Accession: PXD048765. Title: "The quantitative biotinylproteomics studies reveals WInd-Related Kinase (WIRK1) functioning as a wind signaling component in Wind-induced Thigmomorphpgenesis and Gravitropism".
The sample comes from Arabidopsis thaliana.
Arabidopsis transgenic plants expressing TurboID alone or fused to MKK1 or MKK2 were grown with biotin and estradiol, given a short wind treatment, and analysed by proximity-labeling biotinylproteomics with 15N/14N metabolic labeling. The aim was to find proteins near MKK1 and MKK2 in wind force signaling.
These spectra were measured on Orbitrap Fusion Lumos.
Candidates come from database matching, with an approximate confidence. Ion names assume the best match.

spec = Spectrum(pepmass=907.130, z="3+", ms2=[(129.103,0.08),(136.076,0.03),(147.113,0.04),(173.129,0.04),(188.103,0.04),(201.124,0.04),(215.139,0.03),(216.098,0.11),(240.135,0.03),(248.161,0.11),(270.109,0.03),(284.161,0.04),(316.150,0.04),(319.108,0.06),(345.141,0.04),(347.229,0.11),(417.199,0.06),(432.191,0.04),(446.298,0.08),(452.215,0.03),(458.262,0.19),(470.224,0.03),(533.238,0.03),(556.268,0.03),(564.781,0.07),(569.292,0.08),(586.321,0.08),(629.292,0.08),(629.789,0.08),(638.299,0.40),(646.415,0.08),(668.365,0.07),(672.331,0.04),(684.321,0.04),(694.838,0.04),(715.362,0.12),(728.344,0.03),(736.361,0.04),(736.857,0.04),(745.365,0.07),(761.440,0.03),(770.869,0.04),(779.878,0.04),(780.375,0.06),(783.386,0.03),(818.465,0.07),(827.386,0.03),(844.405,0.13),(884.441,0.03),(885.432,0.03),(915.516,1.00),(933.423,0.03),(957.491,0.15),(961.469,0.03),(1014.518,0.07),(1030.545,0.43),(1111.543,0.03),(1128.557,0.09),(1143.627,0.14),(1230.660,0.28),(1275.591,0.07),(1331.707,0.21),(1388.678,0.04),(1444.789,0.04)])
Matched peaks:
y1 +K	147.113
y2 +T	248.161
y3 +V	347.229
y4 +V	446.298
y6 +SI	646.415
y7 +D	761.440
y8 +G	818.465
y9 +P	915.516
y9 2+	458.262
y10 +D	1030.545
y11 +L	1143.627
y12 +S	1230.660
y13 +T	1331.707
y14 +L	1444.789
b2 +NT	216.098
b3 +E	345.141
b5 +KL	586.321
b6 +E	715.362
b7 +E	844.405
b8 +L	957.491
b9 +G	1014.518
b10 +N	1128.557
b10 2+	564.781
b11 +M[Oxidation]	1275.591
b11 2+	638.299
b12 +L	1388.678
b12 2+	694.838
b13 2+ +T	745.365
y1-H2O	129.103
y4-NH3 2+	215.139
b5-NH3	569.292
b7-NH3	827.386
b10-NH3 2+	556.268
b11-H2O 2+	629.292
b11-NH3 2+	629.789
b13-H2O 2+	736.361
b13-NH3 2+	736.857
b14-H2O 2+	779.878
b14-NH3 2+	780.375
a2	188.103
int SL-CO	173.129
int SL	201.124
int DPG	270.109
int SLD	316.150
int GNM[Oxidation]	319.108
int TSLD	417.199
int LGNM[Oxidation]	432.191
int PGDSI	470.224
Proposed peptides:
#1 NTEKLEELGNM[Oxidation]LTSLDPGDSIVVTK	confident
Mods: oxidation on M11
Elemental formula: C115H195N29O44S
Calculated monoisotopic mass: 2718.3633 Da
Matched intensity: 90%
Neutral mass: 2718.368 Da
Order not shown by the fragments: N1-T2, K4-L5, S20-I21